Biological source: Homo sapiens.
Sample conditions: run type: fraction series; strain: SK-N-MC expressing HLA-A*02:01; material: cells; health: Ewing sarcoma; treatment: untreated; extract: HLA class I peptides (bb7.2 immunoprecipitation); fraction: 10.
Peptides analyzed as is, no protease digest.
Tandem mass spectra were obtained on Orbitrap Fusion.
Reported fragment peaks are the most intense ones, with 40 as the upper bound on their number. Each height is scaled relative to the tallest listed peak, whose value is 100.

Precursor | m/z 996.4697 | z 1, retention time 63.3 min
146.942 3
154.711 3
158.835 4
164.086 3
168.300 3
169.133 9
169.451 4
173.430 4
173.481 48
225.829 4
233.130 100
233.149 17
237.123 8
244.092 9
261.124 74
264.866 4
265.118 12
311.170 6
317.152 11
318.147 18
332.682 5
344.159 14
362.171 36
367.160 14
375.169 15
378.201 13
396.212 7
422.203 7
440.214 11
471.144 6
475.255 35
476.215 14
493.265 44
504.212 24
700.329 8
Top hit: M[Oxidation]IGGEPYTL [very high, 99%]
Calculated monoisotopic mass: 995.4634 Da | Share of listed intensity explained: 78% | Backbone bonds with an ion: 6 of 8 | Organism: Homo sapiens | Observed mass: 995.462 Da | Stretches of unproven order: M1-I2, T8-L9
What each peak is: y2 at 233.149, y3 at 396.212, y4 at 493.265, b2 at 261.124, b3 at 318.147, b4 at 375.169, b5 at 504.212, y3-H2O at 378.201, y4-H2O at 475.255, b4-CH4SO at 311.170, b5-CH4SO at 440.214, b7-CH4SO at 700.329, a2 at 233.130, a5 at 476.215, int YT-CO at 237.123, int GGE at 244.092, int YT at 265.118, int PYT-H2O at 344.159, int PYT at 362.171